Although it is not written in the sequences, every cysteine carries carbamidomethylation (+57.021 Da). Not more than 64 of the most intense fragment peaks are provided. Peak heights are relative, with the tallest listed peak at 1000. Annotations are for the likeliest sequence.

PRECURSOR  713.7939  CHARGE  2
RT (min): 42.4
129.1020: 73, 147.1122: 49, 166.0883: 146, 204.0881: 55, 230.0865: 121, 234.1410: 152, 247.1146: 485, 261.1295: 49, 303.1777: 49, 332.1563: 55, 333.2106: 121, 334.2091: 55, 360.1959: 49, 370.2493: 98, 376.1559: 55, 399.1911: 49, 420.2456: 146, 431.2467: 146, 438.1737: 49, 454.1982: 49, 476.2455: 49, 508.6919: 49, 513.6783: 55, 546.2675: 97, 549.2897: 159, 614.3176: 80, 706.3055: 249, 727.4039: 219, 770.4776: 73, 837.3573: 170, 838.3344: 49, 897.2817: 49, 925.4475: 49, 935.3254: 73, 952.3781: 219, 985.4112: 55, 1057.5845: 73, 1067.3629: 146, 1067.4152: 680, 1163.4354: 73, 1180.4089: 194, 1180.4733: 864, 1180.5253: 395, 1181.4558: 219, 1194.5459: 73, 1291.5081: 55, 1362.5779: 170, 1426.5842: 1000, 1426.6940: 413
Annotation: 303.1777 = y2 +QR | 431.2467 = y3 +Q | 546.2675 = y4 +D | 706.3055 = y5 +C | 837.3573 = y6 +M | 952.3781 = y7 +D | 1067.4152 = y8 +D | 1180.4733 = y9 +I | 247.1146 = b2 +VM(+15.99) | 360.1959 = b3 +I | 935.3254 = y7-NH3 | 1163.4354 = y9-NH3 | 1426.5842 = precursor | 376.1559 = internal M(+15.99)ID
Putative peptide: VM(+15.99)IDDMCDQQR
Match confidence: almost certain, 99%
Chemical formula: C54H91N17O22S3 | Calculated mass: 1425.5687 Da | Precursor mass error: +3.2 ppm | Cleavages seen: 8 of 10 | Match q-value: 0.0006 | Organism: Fasciola hepatica | Residues whose order the peaks leave open: V1-M2, Q10-R11

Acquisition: Origin (species): Fasciola hepatica. Sample details: material: extracellular vesicles from excretory-secretory products; time: adult stage, 5 h culture; extract: gravity flow dialysis isolation. Digestion enzyme: trypsin.